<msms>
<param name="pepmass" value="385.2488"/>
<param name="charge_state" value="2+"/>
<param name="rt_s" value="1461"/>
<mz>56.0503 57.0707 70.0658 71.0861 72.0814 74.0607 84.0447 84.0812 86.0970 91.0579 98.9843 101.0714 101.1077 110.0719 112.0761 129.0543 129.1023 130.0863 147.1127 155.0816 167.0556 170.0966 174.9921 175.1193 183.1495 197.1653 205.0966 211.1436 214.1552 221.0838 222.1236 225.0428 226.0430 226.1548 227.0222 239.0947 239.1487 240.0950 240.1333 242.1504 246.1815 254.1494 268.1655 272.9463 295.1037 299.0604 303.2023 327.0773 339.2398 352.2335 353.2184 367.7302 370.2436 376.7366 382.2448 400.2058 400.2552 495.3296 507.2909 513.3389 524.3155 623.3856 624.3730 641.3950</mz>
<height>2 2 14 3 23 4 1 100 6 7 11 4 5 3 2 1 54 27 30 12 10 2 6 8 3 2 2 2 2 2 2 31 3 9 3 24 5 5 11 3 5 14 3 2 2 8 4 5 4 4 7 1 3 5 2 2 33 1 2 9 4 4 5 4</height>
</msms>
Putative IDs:
#1 KQLPGVK [99%]
PTMs: none | Chemical formula: C35H64N10O9 | Theoretical neutral mass: 768.4858 Da | Explained intensity: 68% | Bond coverage: 6 of 6 | Protein match: Poly [ADP-ribose] polymerase 1 (PARP1, P09874) | Observed mass: 768.483 Da | Order not shown by the fragments: none
What each peak is: imm. P (70.0658), imm. V (72.0814), imm. Q-NH3 (84.0447), imm. K-NH3 (84.0812), imm. L/I (86.0970), imm. Q (101.0714), a1+ (101.1077), y1-H2O+ (129.1023), y1-NH3+ (130.0863), y1+ (147.1127), b2-H2O+ (239.1487), b2-NH3+ (240.1333), y2+ (246.1815), b5-NH3++ (254.1494), internal-LPG (268.1655), y3+ (303.2023), b3-H2O+ (352.2335), b3-NH3+ (353.2184), b3+ (370.2436), p-NH3++ (376.7366), y4-H2O+ (382.2448), y4+ (400.2552), b5-NH3+ (507.2909), y5+ (513.3389), b5+ (524.3155), b6+ (623.3856), y6-NH3+ (624.3730), y6+ (641.3950)

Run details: Sample species: Homo sapiens. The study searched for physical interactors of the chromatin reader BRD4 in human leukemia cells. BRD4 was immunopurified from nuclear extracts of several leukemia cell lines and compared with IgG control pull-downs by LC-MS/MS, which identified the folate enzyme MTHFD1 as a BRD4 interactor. Experimental condition: material: nuclear extract of leukemia cells; treatment: anti-BRD4 pull-down; extract: BRD4 immunopurification, on-bead digest. Peptides were produced with trypsin as the protease. Which instrument and fragmentation? Q Exactive and HCD.